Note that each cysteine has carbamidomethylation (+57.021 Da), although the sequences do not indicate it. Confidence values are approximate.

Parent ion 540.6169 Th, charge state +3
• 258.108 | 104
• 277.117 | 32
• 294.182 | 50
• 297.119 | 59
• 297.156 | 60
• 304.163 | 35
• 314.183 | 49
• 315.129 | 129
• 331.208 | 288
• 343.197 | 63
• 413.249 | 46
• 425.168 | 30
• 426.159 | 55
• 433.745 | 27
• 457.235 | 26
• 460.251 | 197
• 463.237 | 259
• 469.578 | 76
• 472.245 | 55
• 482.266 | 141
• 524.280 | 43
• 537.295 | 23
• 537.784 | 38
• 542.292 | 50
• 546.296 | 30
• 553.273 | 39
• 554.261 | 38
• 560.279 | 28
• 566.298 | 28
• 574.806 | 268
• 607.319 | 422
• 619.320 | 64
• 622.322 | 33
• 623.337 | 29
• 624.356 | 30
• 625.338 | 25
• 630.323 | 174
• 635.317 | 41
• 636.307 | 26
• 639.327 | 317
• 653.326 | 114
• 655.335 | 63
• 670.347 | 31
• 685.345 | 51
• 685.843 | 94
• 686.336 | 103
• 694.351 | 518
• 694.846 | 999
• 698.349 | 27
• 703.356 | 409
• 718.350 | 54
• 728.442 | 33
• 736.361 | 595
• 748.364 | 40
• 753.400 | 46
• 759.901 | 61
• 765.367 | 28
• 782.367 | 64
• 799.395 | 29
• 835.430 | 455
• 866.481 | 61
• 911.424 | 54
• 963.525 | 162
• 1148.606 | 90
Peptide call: TLQEGQKVEFEVGR
Estimated probability: 0.98
Elemental formula: C70H114N20O24 | Precursor error: -1.6 ppm | Explained intensity: 63% | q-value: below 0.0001 | Protein match: Cold-shock protein (cspC, Q9ZFK7) | Residues: 41-54 | Species: Myxococcus xanthus | Residues the ladder does not order: V12-R14
Assigned peaks: 736.361 [y6], 694.351 [y12-H2O++], 835.430 [y7], 607.319 [y5], 703.356 [y12++], 639.327 [y11++], 331.208 [y3], 574.806 [y10++], 460.251 [y4], 630.323 [y11-H2O++], 963.525 [y8], 482.266 [y8++], 315.129 [int QEG], 258.108 [int QE], 686.336 [b12-NH3++], 1148.606 [y10], 343.197 [b3], 759.901 [y13++], 297.119 [int QEG-H2O], 718.350 [y6-H2O], 314.183 [y3-NH3], 413.249 [int GQKV], 537.784 [y9-NH3++], 304.163 [y5++], 277.117 [int EF], 546.296 [y9++], 566.298 [y10-NH3++], 537.295 [y9-H2O++]

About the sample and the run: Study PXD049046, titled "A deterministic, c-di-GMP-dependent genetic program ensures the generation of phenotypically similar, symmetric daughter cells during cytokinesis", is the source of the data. The sample was prepared from Myxococcus xanthus. Sample details: material: cells; treatment: biotin 100 µM and cephalexin 35 µg/ml; time: 4 h; medium: 1% CTT liquid medium; extract: streptavidin enrichment of biotinylated proteins, on-bead tryptic digest. The proteins had been digested by trypsin. Which instrument and fragmentation? Orbitrap Exploris 480 and HCD.